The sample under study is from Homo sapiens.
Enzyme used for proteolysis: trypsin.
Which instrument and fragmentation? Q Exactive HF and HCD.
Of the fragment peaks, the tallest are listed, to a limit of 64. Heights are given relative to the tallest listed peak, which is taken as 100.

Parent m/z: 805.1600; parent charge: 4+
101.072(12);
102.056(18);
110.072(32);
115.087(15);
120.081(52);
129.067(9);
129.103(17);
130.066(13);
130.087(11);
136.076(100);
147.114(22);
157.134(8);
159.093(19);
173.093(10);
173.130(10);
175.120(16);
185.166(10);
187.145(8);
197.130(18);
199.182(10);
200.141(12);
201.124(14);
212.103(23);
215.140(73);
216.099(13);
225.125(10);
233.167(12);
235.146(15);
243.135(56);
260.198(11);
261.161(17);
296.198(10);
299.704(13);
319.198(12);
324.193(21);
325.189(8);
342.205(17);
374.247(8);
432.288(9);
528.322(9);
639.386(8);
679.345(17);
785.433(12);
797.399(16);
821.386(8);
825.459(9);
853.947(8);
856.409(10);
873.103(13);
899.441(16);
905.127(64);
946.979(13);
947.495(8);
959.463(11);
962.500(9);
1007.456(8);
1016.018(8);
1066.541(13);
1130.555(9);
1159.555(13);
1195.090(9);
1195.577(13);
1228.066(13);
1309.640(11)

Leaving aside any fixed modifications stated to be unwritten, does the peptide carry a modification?
No, none to report.

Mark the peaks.
147.114,y1
260.198,y2
639.386,y5
825.459,y6
797.399,y13²⁺
853.947,y14²⁺
946.979,y15²⁺
1130.555,y18²⁺
1195.090,y19²⁺
905.127,y22³⁺
959.463,y23³⁺
243.135,b2
342.205,b3
856.409,b14²⁺
129.103,y1-H2O
130.087,y1-NH3
225.125,b2-H2O
324.193,b3-H2O
102.056,a1
215.140,a2
173.130,internal LS-CO
201.124,internal LS
212.103,internal PN
325.189,internal PNI
110.072,H immonium
136.076,Y immonium
159.093,W immonium

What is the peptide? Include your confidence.
1. EIVYPNIEETHWLSNLESTHWLEHIK, probability 99%

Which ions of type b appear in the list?
b2, b3 and b14.

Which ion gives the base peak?
That peak, m/z 136.076, is Y immonium: the immonium ion of tyrosine.

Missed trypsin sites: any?
No, none.

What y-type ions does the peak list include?
y1, y2, y5, y6, y13, y14, y15, y18, y19, y22 and y23.